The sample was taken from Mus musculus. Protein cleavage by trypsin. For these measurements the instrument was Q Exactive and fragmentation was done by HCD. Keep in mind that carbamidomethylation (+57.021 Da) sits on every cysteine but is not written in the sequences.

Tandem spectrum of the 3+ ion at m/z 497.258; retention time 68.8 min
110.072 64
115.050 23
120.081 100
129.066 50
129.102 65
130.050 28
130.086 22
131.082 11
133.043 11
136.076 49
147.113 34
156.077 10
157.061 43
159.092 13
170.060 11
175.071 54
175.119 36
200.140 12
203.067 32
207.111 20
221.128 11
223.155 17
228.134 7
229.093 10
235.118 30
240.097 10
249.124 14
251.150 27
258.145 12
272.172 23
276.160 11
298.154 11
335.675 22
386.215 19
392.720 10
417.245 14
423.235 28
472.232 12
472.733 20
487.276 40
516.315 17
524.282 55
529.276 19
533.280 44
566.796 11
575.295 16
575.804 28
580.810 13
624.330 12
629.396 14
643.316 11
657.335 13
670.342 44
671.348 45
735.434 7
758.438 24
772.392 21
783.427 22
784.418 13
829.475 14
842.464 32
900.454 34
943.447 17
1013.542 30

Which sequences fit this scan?
GANPHLQTFTFTR (99%)

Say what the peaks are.
110.072 -> imm H, 120.081 -> imm F, 129.066 -> b2, 175.119 -> y1, 423.235 -> y3, 524.282 -> y4, 566.796 -> y9-H2O++, 575.804 -> y9++, 624.330 -> y10++, 671.348 -> y5, 772.392 -> y6, 900.454 -> y7, 1013.542 -> y8
Another precursor seems to contribute: DSNNLCLHFNPR (3+), giving 203.067 -> b2, 272.172 -> y2, 386.215 -> y3, 533.280 -> y4, 670.342 -> y5, 783.427 -> y6